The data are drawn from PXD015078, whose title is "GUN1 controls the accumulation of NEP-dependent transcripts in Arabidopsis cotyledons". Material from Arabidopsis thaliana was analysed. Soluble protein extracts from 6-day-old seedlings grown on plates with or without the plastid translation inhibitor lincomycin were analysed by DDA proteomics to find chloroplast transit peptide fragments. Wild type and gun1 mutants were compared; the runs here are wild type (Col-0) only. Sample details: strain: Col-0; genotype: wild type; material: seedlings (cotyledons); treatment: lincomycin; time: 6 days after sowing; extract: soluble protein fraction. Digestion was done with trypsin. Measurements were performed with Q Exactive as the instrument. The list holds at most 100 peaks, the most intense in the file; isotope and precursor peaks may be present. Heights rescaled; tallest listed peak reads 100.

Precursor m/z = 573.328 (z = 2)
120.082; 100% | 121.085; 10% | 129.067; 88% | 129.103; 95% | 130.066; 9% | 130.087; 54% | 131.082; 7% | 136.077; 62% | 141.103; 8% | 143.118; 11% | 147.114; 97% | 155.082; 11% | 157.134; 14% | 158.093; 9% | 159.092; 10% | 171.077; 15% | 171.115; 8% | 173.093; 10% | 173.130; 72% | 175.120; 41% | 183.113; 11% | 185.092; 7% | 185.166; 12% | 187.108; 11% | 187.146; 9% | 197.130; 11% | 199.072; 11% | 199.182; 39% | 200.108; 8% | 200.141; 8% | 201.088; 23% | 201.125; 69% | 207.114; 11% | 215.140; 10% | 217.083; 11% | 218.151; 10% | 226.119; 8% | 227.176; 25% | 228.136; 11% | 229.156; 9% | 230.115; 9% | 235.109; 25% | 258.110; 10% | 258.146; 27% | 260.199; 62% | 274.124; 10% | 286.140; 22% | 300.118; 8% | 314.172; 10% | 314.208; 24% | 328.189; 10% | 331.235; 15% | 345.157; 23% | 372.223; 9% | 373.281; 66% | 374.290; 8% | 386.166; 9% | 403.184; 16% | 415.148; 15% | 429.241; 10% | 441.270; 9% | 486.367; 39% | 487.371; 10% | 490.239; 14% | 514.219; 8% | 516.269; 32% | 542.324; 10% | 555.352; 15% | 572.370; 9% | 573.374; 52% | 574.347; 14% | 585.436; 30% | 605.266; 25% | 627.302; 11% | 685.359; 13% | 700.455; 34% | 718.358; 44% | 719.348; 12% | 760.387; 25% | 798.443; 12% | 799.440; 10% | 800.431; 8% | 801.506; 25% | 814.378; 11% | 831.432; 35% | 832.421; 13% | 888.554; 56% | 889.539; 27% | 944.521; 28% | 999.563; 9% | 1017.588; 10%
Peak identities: y1 +K at 147.114, y2 +L at 260.199, y3 +L at 373.281, y4 +I at 486.367, y5 +V at 585.436, y6 +D at 700.455, y7 +T at 801.506, y8 +S at 888.554, y9 +E at 1017.588, b2 +GA at 129.067, b3 +E at 258.110, y1-H2O at 129.103, y1-NH3 at 130.087, y9-H2O at 999.563, a3 at 230.115, int. DVI at 328.189, int. STDV at 403.184, int. DVIL at 441.270, y4 13C at 487.371
Assignment: GAESTDVILLK, 99%
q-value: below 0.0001 | Order not shown by the fragments: G1-A2